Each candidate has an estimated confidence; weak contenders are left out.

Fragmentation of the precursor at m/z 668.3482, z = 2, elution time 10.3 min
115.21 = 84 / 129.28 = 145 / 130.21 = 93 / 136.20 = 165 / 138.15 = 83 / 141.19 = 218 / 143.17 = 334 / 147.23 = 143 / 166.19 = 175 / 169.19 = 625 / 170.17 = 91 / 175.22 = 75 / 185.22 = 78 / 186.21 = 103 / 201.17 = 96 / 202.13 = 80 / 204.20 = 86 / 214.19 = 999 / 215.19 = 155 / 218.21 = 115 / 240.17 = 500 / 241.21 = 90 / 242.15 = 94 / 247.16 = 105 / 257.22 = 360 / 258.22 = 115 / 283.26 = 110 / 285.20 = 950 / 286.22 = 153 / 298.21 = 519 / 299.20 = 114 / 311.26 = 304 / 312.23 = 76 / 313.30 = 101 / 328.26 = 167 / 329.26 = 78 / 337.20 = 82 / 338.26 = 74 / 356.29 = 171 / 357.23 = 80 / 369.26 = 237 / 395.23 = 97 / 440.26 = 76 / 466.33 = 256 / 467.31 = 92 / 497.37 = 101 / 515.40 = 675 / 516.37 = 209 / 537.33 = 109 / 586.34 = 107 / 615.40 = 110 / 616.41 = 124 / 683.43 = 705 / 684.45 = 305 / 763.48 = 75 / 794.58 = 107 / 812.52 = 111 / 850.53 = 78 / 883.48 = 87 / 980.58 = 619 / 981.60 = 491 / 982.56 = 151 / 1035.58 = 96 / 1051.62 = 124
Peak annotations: 147.23 y1, 218.21 y2, 515.40 y5, 586.34 y6, 683.43 y7, 812.52 y8, 883.48 y9, 980.58 y10, 1051.62 y11, 143.17 b2, 214.19 b3, 285.20 b4, 356.29 b5, 201.17 y2-NH3, 497.37 y5-H2O, 115.21 a2, 186.21 a3, 257.22 a4, 328.26 a5, 516.37 y5 iso1, 684.45 y7 iso1, 981.60 y10 iso1
Potential peptides:
1) AAAAAPAEPAPAEAK (0.99)
Backbone bonds with an ion: 11 of 14
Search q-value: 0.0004
Species: Apis mellifera
Neutral mass: 1334.682 Da
Cleavage: one end was not made by the enzyme

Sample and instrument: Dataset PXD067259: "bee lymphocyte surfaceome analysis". Origin (species): Apis mellifera. Conditions of this sample: material: hemocytes; extract: cell-surface tryptic shaving peptides. Protein cleavage by trypsin. The mass spectrometer used was Orbitrap Exploris 240, with HCD as the fragmentation method. MS2 resolution: low (0.5 m/z tolerance).